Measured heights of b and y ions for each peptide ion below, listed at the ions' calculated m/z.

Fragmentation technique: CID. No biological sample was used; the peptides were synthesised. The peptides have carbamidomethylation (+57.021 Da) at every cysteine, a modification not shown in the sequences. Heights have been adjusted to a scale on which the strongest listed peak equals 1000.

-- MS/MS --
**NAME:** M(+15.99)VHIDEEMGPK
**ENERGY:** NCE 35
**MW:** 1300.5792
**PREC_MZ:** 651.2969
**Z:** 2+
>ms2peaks
[244.166]=33 y2+|[247.111]=34 b2+|[301.187]=29 y3+|[306.644]=6 b5++|[371.165]=4 b6++|[384.170]=98 b3+|[403.173]=6 y7++|[432.228]=158 y4+|[497.254]=91 b4+|[528.245]=1000 y9++
[561.270]=65 y5+|[577.779]=61 y10++|[578.244]=21 b10++|[612.281]=134 b5+|[690.313]=106 y6+|[741.324]=40 b6+|[805.340]=397 y7+|[870.366]=111 b7+|[918.424]=413 y8+|[1001.407]=54 b8+
[1055.483]=229 y9+|[1058.428]=52 b9+|[1154.551]=23 y10+|[1155.481]=13 b10+

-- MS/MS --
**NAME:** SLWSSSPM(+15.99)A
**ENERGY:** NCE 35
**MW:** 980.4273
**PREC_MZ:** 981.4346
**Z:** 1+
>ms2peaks
[334.143]=1000 y3+|[387.203]=9 b3+|[421.175]=206 y4+|[474.235]=30 b4+|[508.207]=79 y5+|[561.267]=9 b5+|[595.239]=208 y6+|[648.299]=136 b6+|[745.352]=63 b7+|[781.319]=427 y7+
[892.387]=156 b8+|[894.403]=4 y8+

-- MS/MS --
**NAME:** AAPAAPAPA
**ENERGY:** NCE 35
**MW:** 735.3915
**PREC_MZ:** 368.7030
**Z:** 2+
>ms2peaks
[143.081]=113 b2+|[187.108]=1000 y2+|[240.134]=98 b3+|[258.145]=113 y3+|[311.171]=972 b4+|[355.198]=969 y4+|[382.208]=753 b5+|[426.235]=152 y5+|[479.261]=100 b6+|[497.272]=121 y6+
[550.298]=863 b7+|[594.325]=417 y7+|[647.351]=69 b8+|[665.362]=72 y8+

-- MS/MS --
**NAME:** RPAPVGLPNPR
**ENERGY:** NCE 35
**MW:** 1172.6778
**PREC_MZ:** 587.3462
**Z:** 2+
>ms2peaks
[175.119]=24 y1+|[254.161]=24 b2+|[261.163]=6 b5++|[272.172]=62 y2+|[289.674]=8 b6++|[325.198]=10 b3+|[327.190]=5 y6++|[346.216]=6 b7++|[422.251]=9 b4+|[425.251]=58 y8++
[451.764]=7 b9++|[483.267]=37 y4+|[509.296]=20 y10++|[521.319]=39 b5+|[578.341]=1000 b6+|[596.352]=11 y5+|[653.373]=37 y6+|[691.425]=144 b7+|[752.441]=9 y7+|[788.478]=8 b8+
[849.494]=109 y8+|[902.521]=187 b9+|[920.531]=47 y9+|[999.573]=52 b10+|[1017.584]=287 y10+

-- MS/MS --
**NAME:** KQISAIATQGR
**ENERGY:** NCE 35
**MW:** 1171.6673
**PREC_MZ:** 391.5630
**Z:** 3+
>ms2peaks
[129.084]=218 b2++|[175.119]=36 y1+|[180.603]=26 y3++|[185.626]=18 b3++|[229.142]=8 b4++|[231.127]=247 y4++|[232.140]=289 y2+|[264.661]=18 b5++|[266.646]=476 y5++|[321.203]=393 b6++
[323.188]=96 y6++|[356.721]=931 b7++|[358.706]=69 y7++|[360.199]=265 y3+|[370.245]=127 b3+|[402.222]=73 y8++|[407.245]=365 b8++|[457.277]=93 b4+|[458.764]=124 y9++|[461.247]=759 y4+
[471.274]=329 b9++|[499.785]=36 b10++|[522.793]=63 y10++|[528.314]=1000 b5+|[532.284]=462 y5+|[641.398]=578 b6+|[645.368]=9 y6+|[712.435]=135 b7+|[813.483]=9 b8+

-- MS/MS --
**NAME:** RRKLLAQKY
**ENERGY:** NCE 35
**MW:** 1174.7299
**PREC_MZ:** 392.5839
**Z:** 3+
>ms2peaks
[157.108]=5 b2++|[182.081]=135 y1+|[221.156]=3 b3++|[310.176]=42 y2+|[311.682]=33 y5++|[313.210]=39 b2+|[334.240]=15 b5++|[368.224]=22 y6++|[369.758]=51 b6++|[432.271]=8 y7++
[433.788]=366 b7++|[438.235]=33 y3+|[441.304]=7 b3+|[497.835]=1000 b8++|[509.272]=2 y4+|[510.322]=4 y8++|[667.473]=3 b5+|[863.535]=3 y7+|[866.568]=3 b7+

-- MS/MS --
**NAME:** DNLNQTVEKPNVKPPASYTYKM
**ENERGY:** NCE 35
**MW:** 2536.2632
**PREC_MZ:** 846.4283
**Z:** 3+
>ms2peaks
[278.153]=30 y2+|[343.161]=49 b3+|[353.167]=2 y5++|[432.202]=4 y7++|[441.217]=47 y3+|[457.204]=43 b4+|[480.728]=7 y8++|[521.762]=23 b9++|[529.255]=245 y9++|[542.264]=32 y4+
[570.288]=30 b10++|[585.263]=77 b5+|[593.302]=57 y10++|[627.310]=17 b11++|[642.836]=22 y11++|[686.310]=72 b6+|[705.328]=36 y5+|[740.891]=110 b13++|[748.384]=354 y13++|[785.379]=115 b7+
[789.418]=358 b14++|[792.360]=66 y6+|[812.432]=571 y14++|[863.397]=24 y7+|[873.463]=17 b16++|[876.953]=210 y15++|[914.421]=99 b8+|[916.979]=19 b17++|[926.487]=240 y16++|[960.450]=433 y8+
[977.011]=348 y17++|[998.510]=22 b18++|[1041.040]=220 y18++|[1042.516]=55 b9+|[1049.034]=143 b19++|[1057.502]=1000 y9+|[1098.062]=400 y19++|[1130.566]=432 b20++|[1139.569]=46 b10+|[1154.604]=50 y20++
[1185.597]=53 y10+|[1194.613]=116 b21++|[1211.625]=32 y21++|[1253.612]=7 b11+|[1284.666]=11 y11+|[1352.680]=139 b12+|[1398.709]=9 y12+|[1480.775]=103 b13+|[1495.761]=22 y13+|[1623.856]=8 y14+
[1752.899]=3 y15+

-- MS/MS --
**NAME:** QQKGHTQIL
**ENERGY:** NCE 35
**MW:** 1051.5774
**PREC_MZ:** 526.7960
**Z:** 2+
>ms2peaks
[245.186]=114 y2+|[257.124]=61 b2+|[290.154]=11 b5++|[340.677]=15 b6++|[373.245]=51 y3+|[385.219]=35 b3+|[398.737]=22 y7++|[404.707]=154 b7++|[442.241]=22 b4+|[461.249]=1000 b8++
[474.292]=86 y4+|[579.300]=55 b5+|[611.351]=22 y5+|[668.373]=59 y6+|[680.347]=51 b6+|[796.468]=91 y7+|[808.406]=56 b7+|[921.490]=10 b8+|[924.526]=8 y8+

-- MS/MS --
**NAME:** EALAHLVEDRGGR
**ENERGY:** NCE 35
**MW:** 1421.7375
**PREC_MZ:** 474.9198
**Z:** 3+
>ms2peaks
[175.119]=183 y1+|[201.087]=615 b2+|[223.135]=144 y4++|[232.140]=22 y2+|[261.637]=36 b5++|[280.649]=803 y5++|[289.162]=40 y3+|[314.171]=56 b3+|[318.179]=40 b6++|[345.170]=170 y6++
[385.208]=27 b4+|[432.235]=195 b8++|[445.263]=66 y4+|[451.246]=464 y8++|[489.748]=50 b9++|[519.776]=580 y9++|[522.267]=52 b5+|[555.294]=484 y10++|[560.290]=36 y5+|[596.309]=48 b11++
[611.836]=1000 y11++|[624.820]=108 b12++|[635.351]=76 b6+|[689.333]=41 y6+|[734.420]=10 b7+|[788.401]=3 y7+|[863.462]=60 b8+|[978.489]=6 b9+|[1134.590]=2 b10+

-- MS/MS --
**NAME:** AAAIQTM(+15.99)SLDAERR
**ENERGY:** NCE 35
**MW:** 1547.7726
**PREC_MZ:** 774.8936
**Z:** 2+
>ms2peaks
[327.203]=51 b4+|[331.220]=266 y2+|[423.725]=2 y7++|[455.261]=41 b5+|[460.263]=33 y3+|[497.243]=27 y8++|[531.300]=1000 y4+|[547.767]=35 y9++|[556.309]=51 b6+|[646.327]=143 y5+
[668.338]=101 y11++|[703.344]=85 b7+|[703.856]=85 y12++|[739.375]=158 y13++|[759.411]=64 y6+|[790.376]=11 b8+|[846.443]=37 y7+|[903.460]=69 b9+|[993.478]=13 y8+|[1018.487]=345 b10+
[1089.525]=22 b11+|[1094.526]=13 y9+|[1218.567]=89 b12+|[1222.584]=5 y10+|[1374.668]=73 b13+